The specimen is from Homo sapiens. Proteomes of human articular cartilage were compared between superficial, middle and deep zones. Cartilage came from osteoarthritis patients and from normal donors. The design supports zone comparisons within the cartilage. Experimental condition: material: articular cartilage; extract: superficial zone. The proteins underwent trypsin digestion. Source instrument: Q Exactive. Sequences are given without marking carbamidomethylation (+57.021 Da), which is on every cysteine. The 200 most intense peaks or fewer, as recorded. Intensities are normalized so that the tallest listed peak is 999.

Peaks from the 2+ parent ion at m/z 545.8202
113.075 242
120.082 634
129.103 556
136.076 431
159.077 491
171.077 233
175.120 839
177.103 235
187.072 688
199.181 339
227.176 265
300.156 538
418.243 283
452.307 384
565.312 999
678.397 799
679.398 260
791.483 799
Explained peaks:
- 565.312: y4
- 175.120: y1
- 678.397: y5
- 791.483: y6
- 187.072: b2
- 120.082: F immonium
- 300.156: b3
- 159.077: a2
- 199.181: internal IL-28
- 418.243: y3
- 227.176: internal IL
- 679.398: y5 isotope
Ranking: {"GEILIFKDR": "99%"}
PTMs: none
Calculated mass: 1089.6182 Da
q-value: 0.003
Protein match: Stromelysin-1 (MMP3, P08254)
Residues: 304-312
Taxon: Homo sapiens
Observed mass: 1089.626 Da
Order not shown by the fragments: G1-E2, K7-D8